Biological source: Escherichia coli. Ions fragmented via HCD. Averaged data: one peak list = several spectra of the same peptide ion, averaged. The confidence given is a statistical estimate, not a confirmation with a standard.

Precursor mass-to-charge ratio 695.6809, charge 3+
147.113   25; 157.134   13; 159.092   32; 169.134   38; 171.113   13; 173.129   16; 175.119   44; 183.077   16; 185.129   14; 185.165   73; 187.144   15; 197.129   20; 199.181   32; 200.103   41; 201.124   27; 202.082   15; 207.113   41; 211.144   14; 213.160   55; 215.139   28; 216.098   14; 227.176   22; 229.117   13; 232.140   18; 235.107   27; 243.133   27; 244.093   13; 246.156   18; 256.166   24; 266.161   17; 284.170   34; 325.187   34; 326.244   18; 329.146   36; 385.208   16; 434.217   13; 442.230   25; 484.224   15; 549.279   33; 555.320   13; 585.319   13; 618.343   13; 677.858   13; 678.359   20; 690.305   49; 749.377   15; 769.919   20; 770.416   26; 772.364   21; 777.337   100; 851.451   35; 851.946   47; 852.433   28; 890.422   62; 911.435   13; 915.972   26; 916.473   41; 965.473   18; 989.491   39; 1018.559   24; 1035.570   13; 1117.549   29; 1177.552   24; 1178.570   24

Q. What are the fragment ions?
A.
175.119: y(1) +R
246.156: y(2) +A
690.305: y(6)
777.337: y(7) +S
890.422: y(8) +I
989.491: y(9) +V
1117.549: y(10) +Q
200.103: b(2) +AQ
329.146: b(3) +E
442.230: b(4) +I
772.364: b(7) +LGC(cam)
183.077: b(2)-17
325.187: internal PVQ

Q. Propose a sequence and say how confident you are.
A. AQEILGC(cam)PVQVISGEEEAR, 0.99

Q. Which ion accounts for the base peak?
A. m/z 777.337 is identified as y(7), representing the last 7 residues (SGEEEAR), charge 1+.

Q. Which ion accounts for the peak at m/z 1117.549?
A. The signal at m/z 1117.549 is annotated y(10): the last 10 residues (QVISGEEEAR), charge 1+.